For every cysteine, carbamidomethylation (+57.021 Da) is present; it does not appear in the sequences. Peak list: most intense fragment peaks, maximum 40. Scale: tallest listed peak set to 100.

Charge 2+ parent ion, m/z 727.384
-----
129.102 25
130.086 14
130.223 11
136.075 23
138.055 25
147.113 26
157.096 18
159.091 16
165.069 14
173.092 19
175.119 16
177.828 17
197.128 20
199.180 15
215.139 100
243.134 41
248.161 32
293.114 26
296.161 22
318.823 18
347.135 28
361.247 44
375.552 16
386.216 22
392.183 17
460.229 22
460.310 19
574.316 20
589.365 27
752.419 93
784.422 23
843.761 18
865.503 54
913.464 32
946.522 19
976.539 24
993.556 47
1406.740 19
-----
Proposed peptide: ELAM[+15.9949]QIYEVLTK
Confidence in the match: 99%
Modifications: oxidation on M4
Bonds covered: 8 of 11
Protein's organism: Saccharomyces cerevisiae
Observed mass: 1452.753 Da
Peak assignments: 215.139 a_2 | 752.419 y_6 | 865.503 y_7 | 993.556 y_8 | 361.247 y_3 | 243.134 b_2 | 248.161 y_2 | 347.135 int. AM[+15.9949]Q | 293.114 int. YE | 147.113 y_1 | 129.102 y_1-H2O | 976.539 y_8-NH3 | 136.075 imm. Y | 296.161 b_3-H2O | 460.310 y_4 | 392.183 int. YEV | 130.086 y_1-NH3

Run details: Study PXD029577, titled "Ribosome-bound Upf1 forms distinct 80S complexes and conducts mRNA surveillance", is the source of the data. The biological material was derived from Saccharomyces cerevisiae. Digestion was done with trypsin.